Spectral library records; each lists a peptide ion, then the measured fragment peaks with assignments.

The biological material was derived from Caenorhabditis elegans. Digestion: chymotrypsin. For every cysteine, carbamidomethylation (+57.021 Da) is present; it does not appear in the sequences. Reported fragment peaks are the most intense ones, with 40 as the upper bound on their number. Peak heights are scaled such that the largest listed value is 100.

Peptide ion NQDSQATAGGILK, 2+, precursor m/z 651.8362
129.102/100.0 [y1-H2O]
132.077/76.8
136.076/23.3
147.113/27.0 [y1]
166.086/21.9
173.129/38.7
182.081/27.3
187.108/22.5
200.139/38.0
209.056/33.8
216.098/22.8 [SQ internal]
226.082/68.3 [b2-NH3]
228.135/40.1 [GGI internal]
240.134/23.9
243.109/81.3 [b2]
258.145/22.7
260.197/41.3 [y2]
262.086/21.7
287.136/21.6 [SQA internal]
299.171/25.6 [AGGI internal]
320.091/20.7
331.166/28.0
341.109/31.1 [b3-NH3]
345.123/20.6
358.136/35.4 [b3]
363.133/21.4
430.304/29.7 [y4]
487.325/57.9 [y5]
504.280/31.2
558.362/67.6 [y6]
634.321/33.5
659.411/100.0 [y7]
692.373/20.5
729.361/30.6
730.447/98.2 [y8]
826.414/37.6
841.478/33.8 [y9-NH3]
854.475/39.1
945.537/75.8 [y10]
1060.564/90.7 [y11]
P(correct): 99%

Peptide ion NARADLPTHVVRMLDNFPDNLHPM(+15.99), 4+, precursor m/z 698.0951
166.053/14.3 [y1]
199.108/26.7 [y2-CH4SO]
260.197/7.2
263.106/93.2 [y2]
327.130/13.0 [PDN internal]
355.282/13.0
383.277/47.0
400.166/7.0 [y3]
412.220/7.9
440.215/9.9 [PDNL internal]
488.753/8.8 [b9 2+]
528.253/84.5 [b5]
549.278/28.2
577.274/28.4 [PDNLH internal]
722.033/7.3
742.320/12.5 [y6]
775.373/11.7 [y7-CH4SO]
795.416/8.5
811.440/7.0 [a8]
821.427/16.4 [b8-H2O]
837.436/15.2
839.371/41.8 [y7]
839.442/24.5 [b8]
885.435/7.4
907.945/8.1
967.495/10.4 [b17-NH3 2+]
1130.556/7.3 [b20-NH3 2+]
1181.611/9.0
1313.710/11.5 [b12-NH3]
1551.778/7.2
1689.887/92.2 [b15]
1776.932/10.5
1785.916/10.9 [b16-H2O]
1803.930/100.0 [b16]
1906.002/9.4
1921.998/47.4
1950.995/21.0 [b17]
2163.077/19.4 [b19]
2277.123/16.1 [b20]
2363.217/27.2
P(correct): 99%

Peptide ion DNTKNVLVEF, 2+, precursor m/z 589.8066
120.081/39.7 [immonium F]
129.102/20.2
143.118/18.7
166.086/77.8 [y1]
171.113/11.4
201.124/18.5 [VE-CO internal]
214.119/7.0 [NV internal]
229.119/18.3 [VE internal]
230.077/7.7 [b2]
231.113/35.3
242.187/7.0
249.124/5.9
259.108/6.6
267.134/31.3
277.119/100.0 [y2-H2O]
295.129/6.5 [y2]
302.117/12.4
327.203/12.4 [NVL internal]
401.186/18.3
430.212/5.9
436.256/7.0
455.298/7.4 [KNVL internal]
500.254/12.4
529.280/8.2
543.297/9.0
554.366/6.5
555.252/7.6 [b5-H2O]
573.263/17.2 [b5]
628.349/6.0
644.337/11.5 [a6]
654.322/6.8 [b6-H2O]
672.332/53.6 [b6]
713.402/20.0
748.471/5.9
757.420/8.3 [a7]
767.404/7.8 [b7-H2O]
784.472/7.1
785.415/28.1 [b7]
812.468/15.9
884.484/9.0 [b8]
P(correct): 99%

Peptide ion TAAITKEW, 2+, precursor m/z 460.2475
101.071/8.7
129.102/39.3
132.102/6.1
145.097/100.0 [a2]
157.134/13.3 [AI-CO internal]
159.092/3.0 [immonium W]
173.092/68.0 [b2]
185.129/11.3 [AI internal]
188.071/10.5
195.113/3.8
197.129/3.3 [IT-H2O internal]
205.097/4.9 [y1]
212.140/8.9 [TK-H2O internal]
215.139/3.4 [IT internal]
216.098/18.9
226.119/3.4 [b3-H2O]
230.150/57.7 [TK internal]
240.135/11.1 [KE-H2O internal]
243.134/5.7
244.130/19.9 [b3]
245.186/3.8
258.145/5.1 [KE internal]
270.124/3.1
286.140/3.5
286.177/5.9 [AIT internal]
316.130/20.2 [y2-H2O]
334.140/6.0 [y2]
341.182/8.7 [TKE-H2O internal]
343.234/4.4 [ITK internal]
359.193/23.9 [TKE internal]
396.261/4.0
414.272/4.4 [AITK internal]
454.267/4.2
462.235/19.4 [y3]
472.277/11.9 [ITKE internal]
525.304/8.1
543.314/18.6
563.283/25.6 [y4]
676.367/6.6 [y5]
747.404/6.0 [y6]
P(correct): 99%

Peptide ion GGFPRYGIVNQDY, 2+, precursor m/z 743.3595
132.077/12.9
136.076/28.2 [immonium Y]
165.055/12.8
182.081/37.2 [y1]
209.056/8.3
214.119/9.8 [VN internal]
216.098/13.2
226.083/28.5
237.135/8.9
243.109/27.3 [NQ internal]
251.103/8.8
254.161/7.5 [PR internal]
297.109/15.8 [y2]
323.099/14.4
341.110/16.9
358.136/19.0 [NQD internal]
407.157/16.1 [y3-H2O]
504.174/9.9
515.274/16.3 [b5]
559.337/8.9
587.332/13.5 [PRYGI internal]
650.343/8.3
658.405/8.1
686.400/15.4 [PRYGIV internal]
735.360/24.9 [b7]
800.443/15.6
820.448/100.0 [a8]
848.444/79.6 [b8]
919.516/99.4 [a9]
928.501/9.2
947.510/68.9 [b9]
964.537/7.5
1026.504/9.5
1033.559/17.1 [a10]
1043.530/19.6
1061.555/42.5 [b10]
1161.617/19.6 [a11]
1189.611/9.1 [b11]
1224.604/13.4 [y10]
1304.639/8.1 [b12]
P(correct): 99%